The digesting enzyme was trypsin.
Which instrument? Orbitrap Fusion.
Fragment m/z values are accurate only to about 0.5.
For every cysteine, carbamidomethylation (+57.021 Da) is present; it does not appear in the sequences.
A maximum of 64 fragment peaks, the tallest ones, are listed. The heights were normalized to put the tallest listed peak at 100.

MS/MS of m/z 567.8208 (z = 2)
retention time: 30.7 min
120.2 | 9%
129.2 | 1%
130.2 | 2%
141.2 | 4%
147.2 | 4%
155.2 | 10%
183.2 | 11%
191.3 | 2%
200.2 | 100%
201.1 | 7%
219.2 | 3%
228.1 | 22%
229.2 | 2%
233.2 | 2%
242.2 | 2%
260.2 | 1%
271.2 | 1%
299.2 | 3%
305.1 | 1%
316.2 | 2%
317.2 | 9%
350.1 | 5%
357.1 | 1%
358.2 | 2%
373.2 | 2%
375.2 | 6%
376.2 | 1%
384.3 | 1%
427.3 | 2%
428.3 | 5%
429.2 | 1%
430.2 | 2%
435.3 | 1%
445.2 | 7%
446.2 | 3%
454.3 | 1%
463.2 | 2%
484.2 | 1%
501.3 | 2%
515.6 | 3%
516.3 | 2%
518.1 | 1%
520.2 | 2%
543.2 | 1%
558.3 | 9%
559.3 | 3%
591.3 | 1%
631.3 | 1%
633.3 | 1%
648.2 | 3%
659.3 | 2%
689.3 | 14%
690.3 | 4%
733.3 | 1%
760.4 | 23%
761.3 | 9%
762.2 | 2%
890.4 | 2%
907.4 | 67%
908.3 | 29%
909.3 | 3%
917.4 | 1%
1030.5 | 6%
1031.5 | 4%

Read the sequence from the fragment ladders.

With m/z 567.8208 and charge 2+, the precursor has a neutral mass of 1133.627 Da.

y series, read from the C-terminus, beginning at water plus a proton (19.018):
y1 147.2: +128.2 = K/Q
y3 317.2: +170.0 = a gap (could be A + V, or G + L/I, in either order)
y4 445.2: +128.0 = K/Q
y5 558.3: +113.1 = L/I
y6 689.3: +131.0 = M
y7 760.4: +71.1 = A
y8 907.4: +147.0 = F
Interval from the last y ion to the full peptide (MH+): 227.2 = a gap (could be A + R, or K/Q + V, or L/I + N, in either order)

We read the b series from the N-terminus, starting from a proton (1.007):
b2 228.1: +227.1 = a gap (could be A + R, or K/Q + V, or L/I + N, in either order)
b3 375.2: +147.1 = F
b4 446.2: +71.0 = A
b6 690.3: +244.1 = a gap (could be D + E, or F + P, or L/I + M, or M(+15.99) + P, in either order)

Sequence with mass gaps: (227.1 Da)FAML(K/Q)(170.0 Da)(K/Q). Each L may be isoleucine.

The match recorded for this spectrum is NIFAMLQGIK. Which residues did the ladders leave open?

227.1 Da is NI, whose residues add up to 227.127.
170.0 Da is GI, whose residues add up to 170.106.
Total: 1133.627 Da calculated, 1133.627 Da from the precursor.

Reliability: confident, 99%
Peaks accounted for: {"120.2": "imm(F)", "147.2": "y1", "200.2": "a2", "228.1": "b2", "299.2": "y3-H2O", "317.2": "y3", "375.2": "b3", "376.2": "b3 isotope", "427.3": "y4-H2O", "445.2": "y4", "446.2": "b4", "558.3": "y5", "689.3": "y6", "690.3": "b6", "760.4": "y7", "761.3": "y7 isotope", "907.4": "y8", "908.3": "y8 isotope"}